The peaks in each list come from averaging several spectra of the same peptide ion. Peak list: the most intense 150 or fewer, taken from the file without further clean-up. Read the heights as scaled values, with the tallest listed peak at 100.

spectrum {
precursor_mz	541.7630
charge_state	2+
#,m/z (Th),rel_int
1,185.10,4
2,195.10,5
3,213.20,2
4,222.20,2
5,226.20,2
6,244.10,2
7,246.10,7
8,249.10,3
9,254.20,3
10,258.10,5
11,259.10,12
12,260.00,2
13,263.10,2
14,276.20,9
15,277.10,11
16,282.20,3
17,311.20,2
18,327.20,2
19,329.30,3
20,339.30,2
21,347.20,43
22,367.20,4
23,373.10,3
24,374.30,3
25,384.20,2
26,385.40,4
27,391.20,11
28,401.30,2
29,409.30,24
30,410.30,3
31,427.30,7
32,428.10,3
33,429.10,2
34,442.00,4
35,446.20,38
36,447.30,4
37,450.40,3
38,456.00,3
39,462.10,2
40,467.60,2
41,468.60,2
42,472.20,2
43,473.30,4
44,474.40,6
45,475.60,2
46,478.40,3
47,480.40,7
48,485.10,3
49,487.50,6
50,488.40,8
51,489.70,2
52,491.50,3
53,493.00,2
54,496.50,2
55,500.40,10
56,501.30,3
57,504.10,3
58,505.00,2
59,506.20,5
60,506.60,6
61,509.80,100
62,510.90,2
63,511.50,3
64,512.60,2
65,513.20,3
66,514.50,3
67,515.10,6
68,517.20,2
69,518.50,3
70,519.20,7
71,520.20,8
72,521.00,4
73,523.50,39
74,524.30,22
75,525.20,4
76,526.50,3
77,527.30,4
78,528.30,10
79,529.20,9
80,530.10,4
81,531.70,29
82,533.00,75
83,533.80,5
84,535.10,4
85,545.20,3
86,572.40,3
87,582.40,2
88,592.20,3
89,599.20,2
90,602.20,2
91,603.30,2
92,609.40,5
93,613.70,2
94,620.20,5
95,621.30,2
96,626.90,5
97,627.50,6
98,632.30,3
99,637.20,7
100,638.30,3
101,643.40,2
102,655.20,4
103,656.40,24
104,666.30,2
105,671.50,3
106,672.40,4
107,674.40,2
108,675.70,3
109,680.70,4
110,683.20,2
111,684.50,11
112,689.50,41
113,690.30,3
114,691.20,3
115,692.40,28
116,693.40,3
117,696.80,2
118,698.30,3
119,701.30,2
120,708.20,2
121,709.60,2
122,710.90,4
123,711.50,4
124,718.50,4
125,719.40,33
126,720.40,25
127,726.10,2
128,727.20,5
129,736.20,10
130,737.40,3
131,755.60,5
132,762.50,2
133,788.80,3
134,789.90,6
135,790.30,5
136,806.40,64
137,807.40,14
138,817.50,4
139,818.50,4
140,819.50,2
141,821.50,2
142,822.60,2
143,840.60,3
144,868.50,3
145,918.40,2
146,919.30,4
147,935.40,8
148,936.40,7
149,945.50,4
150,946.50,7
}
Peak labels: 276.20 -> y2, 347.20 -> y3, 446.20 -> y4, 692.40 -> y6, 806.40 -> y7, 277.10 -> b2, 391.20 -> b3, 637.20 -> b5, 736.20 -> b6, 807.40 -> b7, 527.30 -> y5-H2O, 528.30 -> y5-NH3, 674.40 -> y6-H2O, 373.10 -> b3-H2O, 520.20 -> b4-H2O, 620.20 -> b5-NH3, 249.10 -> a2, 259.10 -> b2-H2O or y2-NH3, 533.00 -> precursor-H2O 2+, 447.30 -> y4 13C, 621.30 -> b5-NH3 13C, 638.30 -> b5 13C, 693.40 -> y6 13C
ID: M[Oxidation]ENFVVAEK (0.99)
Source protein: Probable acid phosphatase SPBC4.06 (SPBC4.06, Q9USS6); Position in protein: 307-315; Order taken from the database: M1-E2, F4-V5, E8-K9

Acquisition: Organism: Schizosaccharomyces pombe. Fragmentation by CID. Expect fragment mass errors of up to 0.5 m/z.